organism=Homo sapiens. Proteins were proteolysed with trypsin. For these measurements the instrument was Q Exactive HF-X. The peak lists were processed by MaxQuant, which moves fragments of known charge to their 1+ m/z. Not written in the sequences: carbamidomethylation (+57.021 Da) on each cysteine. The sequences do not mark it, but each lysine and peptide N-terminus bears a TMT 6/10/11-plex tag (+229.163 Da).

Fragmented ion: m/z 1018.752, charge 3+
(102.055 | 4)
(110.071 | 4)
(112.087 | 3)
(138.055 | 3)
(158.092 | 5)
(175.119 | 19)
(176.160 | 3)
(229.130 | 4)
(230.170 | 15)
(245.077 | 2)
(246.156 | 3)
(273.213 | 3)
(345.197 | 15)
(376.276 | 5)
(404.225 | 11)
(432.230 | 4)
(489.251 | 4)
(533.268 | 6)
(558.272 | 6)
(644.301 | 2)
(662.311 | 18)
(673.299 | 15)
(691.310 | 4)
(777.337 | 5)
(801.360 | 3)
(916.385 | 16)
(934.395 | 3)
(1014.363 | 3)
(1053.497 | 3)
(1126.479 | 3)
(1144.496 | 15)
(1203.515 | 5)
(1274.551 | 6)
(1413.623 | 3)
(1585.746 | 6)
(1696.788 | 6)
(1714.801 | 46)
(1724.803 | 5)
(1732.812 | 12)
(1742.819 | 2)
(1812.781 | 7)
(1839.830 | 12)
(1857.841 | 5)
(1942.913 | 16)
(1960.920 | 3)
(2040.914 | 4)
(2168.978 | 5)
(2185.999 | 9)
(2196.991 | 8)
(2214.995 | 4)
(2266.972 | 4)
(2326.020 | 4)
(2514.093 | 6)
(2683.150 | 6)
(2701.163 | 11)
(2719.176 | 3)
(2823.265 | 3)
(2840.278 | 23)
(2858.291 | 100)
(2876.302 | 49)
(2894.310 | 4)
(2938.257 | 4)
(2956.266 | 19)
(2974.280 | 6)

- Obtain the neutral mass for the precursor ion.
  Neutral mass: 3053.234 Da; formula: (m/z − 1.00728) × 3.

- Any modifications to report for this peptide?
  Affirmative: phosphorylation on S4 and phosphorylation on S16.

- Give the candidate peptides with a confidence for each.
  DSGS[+79.9663]DQDLDGAGVRAS[+79.9663]DLEDEESAAR (almost certain)

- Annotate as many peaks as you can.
  102.055: imm. E, 112.087: imm. R-NH3, 158.092: y1-NH3, 175.119: y1, 229.130: y2-NH3, 230.170: cleaved tag, 245.077: internal ED, 246.156: y2, 345.197: b1, 404.225: y4, 432.230: b2, 489.251: b3, 533.268: y5, 558.272: b4-H3PO4, 644.301: y6-H2O, 662.311: y6, 673.299: b5-H3PO4, 777.337: y7, 801.360: b6-H3PO4, 916.385: b7-H3PO4, 1014.363: b7, 1144.496: b9-H3PO4, 1203.515: y11-H3PO4, 1274.551: y12-H3PO4, 1714.801: y17-H3PO4, 1812.781: y17, 1942.913: y19-H3PO4, 2185.999: y21-H3PO4